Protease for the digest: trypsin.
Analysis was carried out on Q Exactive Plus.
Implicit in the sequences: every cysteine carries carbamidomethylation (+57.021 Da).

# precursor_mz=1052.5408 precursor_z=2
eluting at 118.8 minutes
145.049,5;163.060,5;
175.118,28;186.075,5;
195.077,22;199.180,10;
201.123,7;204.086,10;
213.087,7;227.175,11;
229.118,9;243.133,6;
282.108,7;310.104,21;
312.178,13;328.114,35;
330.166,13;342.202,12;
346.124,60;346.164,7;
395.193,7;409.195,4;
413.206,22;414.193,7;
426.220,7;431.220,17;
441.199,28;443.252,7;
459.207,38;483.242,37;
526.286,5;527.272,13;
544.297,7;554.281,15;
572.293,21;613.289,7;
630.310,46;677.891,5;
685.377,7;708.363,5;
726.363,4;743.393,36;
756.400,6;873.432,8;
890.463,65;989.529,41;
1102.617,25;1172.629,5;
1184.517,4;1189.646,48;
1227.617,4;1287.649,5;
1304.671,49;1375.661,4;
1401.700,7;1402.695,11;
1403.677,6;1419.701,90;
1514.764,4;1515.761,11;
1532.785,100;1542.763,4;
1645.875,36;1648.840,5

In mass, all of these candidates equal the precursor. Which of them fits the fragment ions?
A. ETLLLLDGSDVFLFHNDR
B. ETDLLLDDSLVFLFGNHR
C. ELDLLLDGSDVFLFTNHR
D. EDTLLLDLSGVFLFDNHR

Candidate B. The b and y ion matches total 1 for A, 18 for B, 5 for C and 11 for D.

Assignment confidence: 0.99
Peak identities: 175.118 -> y1, 199.180 -> internal LL-CO, 201.123 -> internal SL, 213.087 -> b2-H2O, 227.175 -> internal LL, 229.118 -> internal DL, 312.178 -> y2, 328.114 -> b3-H2O, 330.166 -> internal TDL, 342.202 -> internal DLL, 346.124 -> b3, 409.195 -> y3-NH3, 426.220 -> y3, 441.199 -> b4-H2O, 443.252 -> internal TDLL, 459.207 -> b4, 483.242 -> y4, 544.297 -> a5, 554.281 -> b5-H2O, 572.293 -> b5, 613.289 -> y5-NH3, 630.310 -> y5, 685.377 -> b6, 726.363 -> y6-NH3, 743.393 -> y6, 873.432 -> y7-NH3, 890.463 -> y7, 989.529 -> y8, 1102.617 -> y9, 1172.629 -> y10-NH3, 1189.646 -> y10, 1287.649 -> y11-NH3, 1304.671 -> y11, 1401.700 -> y12-H2O, 1402.695 -> y12-H2O M+1, 1419.701 -> y12, 1514.764 -> y13-H2O, 1515.761 -> y13-NH3, 1532.785 -> y13, 1645.875 -> y14